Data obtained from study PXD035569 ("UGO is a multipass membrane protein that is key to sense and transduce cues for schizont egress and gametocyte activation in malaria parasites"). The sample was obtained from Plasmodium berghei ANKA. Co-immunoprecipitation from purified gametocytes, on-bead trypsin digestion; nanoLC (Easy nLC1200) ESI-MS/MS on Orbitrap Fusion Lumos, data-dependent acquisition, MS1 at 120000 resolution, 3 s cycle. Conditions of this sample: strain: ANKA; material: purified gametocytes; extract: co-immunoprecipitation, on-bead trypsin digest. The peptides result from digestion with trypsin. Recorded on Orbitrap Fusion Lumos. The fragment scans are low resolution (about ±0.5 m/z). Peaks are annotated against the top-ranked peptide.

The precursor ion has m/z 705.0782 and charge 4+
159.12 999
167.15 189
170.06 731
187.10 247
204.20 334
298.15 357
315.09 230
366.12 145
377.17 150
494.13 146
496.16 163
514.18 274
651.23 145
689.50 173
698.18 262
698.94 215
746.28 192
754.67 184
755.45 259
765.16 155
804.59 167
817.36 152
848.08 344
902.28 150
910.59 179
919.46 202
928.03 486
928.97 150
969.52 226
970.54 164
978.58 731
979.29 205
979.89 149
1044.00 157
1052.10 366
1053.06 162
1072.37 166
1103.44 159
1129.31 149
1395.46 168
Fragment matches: 159.12: immonium W, 298.15: b2-NH3, 315.09: b2, 377.17: y3, 496.16: y4-H2O, 514.18: y4, 651.23: y5, 698.18: y11(2+) or b6-NH3, 746.28: y12-NH3(2+) or y12-H2O(2+), 754.67: y12(2+), 765.16: y6, 804.59: y13(2+), 848.08: y14(2+), 902.28: y7, 928.03: y15(2+), 969.52: y16-H2O(2+), 978.58: y16(2+), 1052.10: y17(2+), 1072.37: y9, 1395.46: y11
Top hit: WQQGNTFTC(+57.02)SVLH(+57.02)EGLHNHHTEK - tentative; WQQGNTFTC(+57.02)SVLHE(+57.02)GLHNHHTEK - doubtful; WQQGNTFTC(+57.02)SVLHEGLH(+57.02)NHHTEK - doubtful